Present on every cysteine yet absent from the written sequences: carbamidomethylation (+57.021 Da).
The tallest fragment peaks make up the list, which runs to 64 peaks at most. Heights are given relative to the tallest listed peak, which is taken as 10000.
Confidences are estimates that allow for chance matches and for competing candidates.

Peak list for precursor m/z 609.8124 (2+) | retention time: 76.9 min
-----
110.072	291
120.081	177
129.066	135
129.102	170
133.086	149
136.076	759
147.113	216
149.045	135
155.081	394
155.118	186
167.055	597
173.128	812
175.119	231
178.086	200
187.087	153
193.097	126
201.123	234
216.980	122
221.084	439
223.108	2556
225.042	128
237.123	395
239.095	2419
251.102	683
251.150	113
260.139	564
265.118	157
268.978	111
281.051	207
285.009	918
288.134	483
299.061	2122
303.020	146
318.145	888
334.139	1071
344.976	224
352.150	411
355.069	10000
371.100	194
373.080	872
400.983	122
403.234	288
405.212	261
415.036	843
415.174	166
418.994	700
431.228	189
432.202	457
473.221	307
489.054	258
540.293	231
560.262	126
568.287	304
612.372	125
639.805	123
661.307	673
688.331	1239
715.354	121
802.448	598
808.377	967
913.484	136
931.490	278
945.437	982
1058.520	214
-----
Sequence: TWEPLCVSVK
How sure: 90%
Molecular formula: C55H87N13O16S; Monoisotopic mass: 1217.6114 Da; Mass error: -1.0 ppm; Explained intensity: 6%; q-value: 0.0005; Protein's organism: Phaffia rhodozyma; Order not shown by the fragments: T1-W2, P4-V9
Annotated peaks:
147.113: y1
802.448: y7
931.490: y8
288.134: b2
129.102: y1-H2O
913.484: y8-H2O
260.139: a2
Further peaks fit a co-eluting peptide: SYTVPGYLHFTQPCR [z=3] - y1 175.119, b2 251.102, b3 352.150, y3 432.202, y4 560.262, y5 661.307, y6 808.377, y7 945.437, y8 1058.520

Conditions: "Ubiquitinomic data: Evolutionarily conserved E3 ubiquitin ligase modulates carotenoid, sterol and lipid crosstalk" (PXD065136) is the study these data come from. Biological source: Phaffia rhodozyma. Recorded for this sample: strain: CBS 6938; material: cells; time: 12 h culture; extract: K-ε-GG ubiquitin remnant peptide enrichment. Digestion protease: trypsin. Spectra from Q Exactive HF-X, fragmentation method HCD.